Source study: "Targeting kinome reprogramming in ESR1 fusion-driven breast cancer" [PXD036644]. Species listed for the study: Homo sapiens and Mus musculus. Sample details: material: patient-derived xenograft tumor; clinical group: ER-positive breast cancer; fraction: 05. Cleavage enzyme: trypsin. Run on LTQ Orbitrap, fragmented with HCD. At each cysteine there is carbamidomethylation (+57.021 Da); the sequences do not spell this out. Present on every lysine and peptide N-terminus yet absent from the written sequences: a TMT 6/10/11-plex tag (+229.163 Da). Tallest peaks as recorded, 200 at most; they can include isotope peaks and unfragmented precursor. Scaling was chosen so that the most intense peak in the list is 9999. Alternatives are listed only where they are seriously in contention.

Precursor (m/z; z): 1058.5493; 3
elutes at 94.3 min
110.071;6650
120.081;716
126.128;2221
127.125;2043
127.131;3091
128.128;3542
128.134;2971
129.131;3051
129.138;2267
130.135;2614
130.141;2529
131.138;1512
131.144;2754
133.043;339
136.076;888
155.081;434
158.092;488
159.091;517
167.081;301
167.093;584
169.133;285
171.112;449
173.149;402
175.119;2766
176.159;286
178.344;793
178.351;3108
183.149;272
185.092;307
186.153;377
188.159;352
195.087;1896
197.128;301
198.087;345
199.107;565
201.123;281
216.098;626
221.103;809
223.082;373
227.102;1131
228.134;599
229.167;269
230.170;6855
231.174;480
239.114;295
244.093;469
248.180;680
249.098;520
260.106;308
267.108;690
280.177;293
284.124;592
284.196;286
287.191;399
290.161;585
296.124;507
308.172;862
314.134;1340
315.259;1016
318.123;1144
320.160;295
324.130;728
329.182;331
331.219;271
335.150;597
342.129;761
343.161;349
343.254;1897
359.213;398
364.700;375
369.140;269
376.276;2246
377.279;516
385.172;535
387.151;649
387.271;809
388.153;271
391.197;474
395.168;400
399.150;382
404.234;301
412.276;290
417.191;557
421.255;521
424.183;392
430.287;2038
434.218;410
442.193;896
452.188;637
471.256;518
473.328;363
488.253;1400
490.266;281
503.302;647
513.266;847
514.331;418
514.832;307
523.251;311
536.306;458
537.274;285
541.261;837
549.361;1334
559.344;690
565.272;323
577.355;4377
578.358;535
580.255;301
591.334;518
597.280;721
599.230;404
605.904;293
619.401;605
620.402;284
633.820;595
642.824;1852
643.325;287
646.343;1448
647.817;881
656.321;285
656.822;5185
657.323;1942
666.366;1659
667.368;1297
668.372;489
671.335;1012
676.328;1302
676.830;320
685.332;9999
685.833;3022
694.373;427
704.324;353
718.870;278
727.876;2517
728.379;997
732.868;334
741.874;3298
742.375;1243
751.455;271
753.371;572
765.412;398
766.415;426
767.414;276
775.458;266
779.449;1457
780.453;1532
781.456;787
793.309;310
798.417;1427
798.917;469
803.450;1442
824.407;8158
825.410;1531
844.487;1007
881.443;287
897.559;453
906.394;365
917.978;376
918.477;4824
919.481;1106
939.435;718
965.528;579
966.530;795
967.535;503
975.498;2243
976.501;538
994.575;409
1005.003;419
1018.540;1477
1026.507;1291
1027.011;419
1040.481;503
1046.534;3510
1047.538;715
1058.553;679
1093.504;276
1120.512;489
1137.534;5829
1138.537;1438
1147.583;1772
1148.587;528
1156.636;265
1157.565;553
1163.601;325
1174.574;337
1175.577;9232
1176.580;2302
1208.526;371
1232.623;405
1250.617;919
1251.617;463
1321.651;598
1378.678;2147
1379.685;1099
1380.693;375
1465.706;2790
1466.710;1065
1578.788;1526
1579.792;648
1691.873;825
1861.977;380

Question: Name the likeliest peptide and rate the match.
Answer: LSFPEDGAEHGLLLSGALPTDAGVYVCR 90%

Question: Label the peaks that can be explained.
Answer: 175.119 -> y1 +R, 335.150 -> y2 +C, 434.218 -> y3 +V, 597.280 -> y4 +Y, 753.371 -> y6 +GV, 824.407 -> y7 +A, 939.435 -> y8 +D, 1040.481 -> y9 +T, 1137.534 -> y10 +P, 1250.617 -> y11 +L, 1321.651 -> y12 +A, 1378.678 -> y13 +G, 1465.706 -> y14 +S, 1578.788 -> y15 +L, 1691.873 -> y16 +L, 1861.977 -> y18 +GL, 343.254 -> b1 +L, 430.287 -> b2 +S, 577.355 -> b3 +F, 803.450 -> b5 +PE, 918.477 -> b6 +D, 975.498 -> b7 +G, 1046.534 -> b8 +A, 1175.577 -> b9 +E, 656.822 -> b10²⁺ +H, 685.332 -> b11²⁺ +G, 741.874 -> b12²⁺ +L, 798.417 -> b13²⁺ +L, 158.092 -> y1-NH3, 318.123 -> y2-NH3, 417.191 -> y3-NH3, 580.255 -> y4-NH3, 1120.512 -> y10-NH3, 412.276 -> b2-H2O, 559.344 -> b3-H2O, 1157.565 -> b9-H2O, 647.817 -> b10-H2O²⁺, 676.328 -> b11-H2O²⁺, 732.868 -> b12-H2O²⁺, 917.978 -> b16-H2O²⁺, 315.259 -> a1, 549.361 -> a3, 775.458 -> a5, 1018.540 -> a8, 1147.583 -> a9, 167.093 -> int. HG-CO, 171.112 -> int. GL, 195.087 -> int. HG, 198.087 -> int. SGA-H2O, 199.107 -> int. PT, 201.123 -> int. LS, 216.098 -> int. SGA, 227.102 -> int. PE, 228.134 -> int. AGV, 239.114 -> int. EH-CO, 244.093 -> int. DGA, 249.098 -> int. EH-H2O, 260.106 -> int. VC, 267.108 -> int. EH, 284.196 -> int. GLL, 296.124 -> int. PTD-H2O, 308.172 -> int. HGL, 314.134 -> int. PTD, 320.160 -> int. GVY, 324.130 -> int. EHG, 329.182 -> int. LSGA, 342.129 -> int. PED, 343.161 -> int. DAGV, 385.172 -> int. PTDA, 391.197 -> int. AGVY, 395.168 -> int. GAEH, 399.150 -> int. PEDG, 421.255 -> int. HGLL, 442.193 -> int. PTDAG, 541.261 -> int. PTDAGV, 599.230 -> int. PEDGAE, 110.071 -> imm H, 120.081 -> imm F, 133.043 -> imm C(cam), 136.076 -> imm Y, 230.170 -> intact tag, 126.128 -> reporter, 127.125 -> reporter, 127.131 -> reporter, 128.128 -> reporter, 128.134 -> reporter, 129.131 -> reporter, 129.138 -> reporter, 130.135 -> reporter, 130.141 -> reporter, 131.138 -> reporter, 131.144 -> reporter, 231.174 -> intact tag isotope, 578.358 -> b3 isotope, 657.323 -> b10²⁺ isotope, 676.830 -> b11-H2O²⁺ isotope, 685.833 -> b11²⁺ isotope, 742.375 -> b12²⁺ isotope, 798.917 -> b13²⁺ isotope, 825.410 -> y7 isotope, 919.481 -> b6 isotope, 976.501 -> b7 isotope, 1047.538 -> b8 isotope, 1138.537 -> y10 isotope, 1148.587 -> a9 isotope, 1176.580 -> b9 isotope, 1251.617 -> y11 isotope, 1379.685 -> y13 isotope, 1380.693 -> y13 2nd isotope, 1466.710 -> y14 isotope, 1579.792 -> y15 isotope

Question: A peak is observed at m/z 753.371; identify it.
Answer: The ion at m/z 753.371 is y6, corresponding to the last 6 residues (GVYVCR), charge 1+.